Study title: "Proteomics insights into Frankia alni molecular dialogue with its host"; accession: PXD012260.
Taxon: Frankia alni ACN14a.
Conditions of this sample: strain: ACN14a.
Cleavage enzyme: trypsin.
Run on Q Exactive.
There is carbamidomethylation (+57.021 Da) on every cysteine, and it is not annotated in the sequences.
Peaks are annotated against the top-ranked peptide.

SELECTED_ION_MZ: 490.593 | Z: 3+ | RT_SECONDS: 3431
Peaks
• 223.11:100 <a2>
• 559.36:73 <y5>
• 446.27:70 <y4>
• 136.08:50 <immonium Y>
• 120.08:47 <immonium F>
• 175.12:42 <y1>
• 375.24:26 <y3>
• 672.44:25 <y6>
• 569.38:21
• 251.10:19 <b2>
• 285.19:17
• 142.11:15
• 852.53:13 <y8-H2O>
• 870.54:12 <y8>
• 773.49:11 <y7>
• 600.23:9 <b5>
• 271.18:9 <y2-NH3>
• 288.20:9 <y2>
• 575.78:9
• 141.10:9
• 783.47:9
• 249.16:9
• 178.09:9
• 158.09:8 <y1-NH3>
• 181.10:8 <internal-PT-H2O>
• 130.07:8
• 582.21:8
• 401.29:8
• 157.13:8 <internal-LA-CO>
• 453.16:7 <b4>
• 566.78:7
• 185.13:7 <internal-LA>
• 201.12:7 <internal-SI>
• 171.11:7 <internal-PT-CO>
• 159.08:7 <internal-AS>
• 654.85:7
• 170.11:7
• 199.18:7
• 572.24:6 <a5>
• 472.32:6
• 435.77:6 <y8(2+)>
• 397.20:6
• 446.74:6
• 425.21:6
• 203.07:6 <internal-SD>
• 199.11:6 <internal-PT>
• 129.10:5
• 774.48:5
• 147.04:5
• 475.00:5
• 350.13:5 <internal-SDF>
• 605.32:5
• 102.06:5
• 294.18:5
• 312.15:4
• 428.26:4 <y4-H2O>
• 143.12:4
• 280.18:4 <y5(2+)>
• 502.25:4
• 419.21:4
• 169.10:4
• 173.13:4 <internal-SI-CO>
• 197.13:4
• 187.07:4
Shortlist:
#1 SYSDFPTILASIR (confidence 99%)
Formula: C67H104N16O21
Intensity explained: 72%
Bonds covered: 10 of 12
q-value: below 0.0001
Source protein: Hydrolase (FRAAL2243, Q0RNJ6)
Protein's organism: Frankia alni
Observed mass: 1468.757 Da
Stretches of unproven order: S1-Y2, S3-D4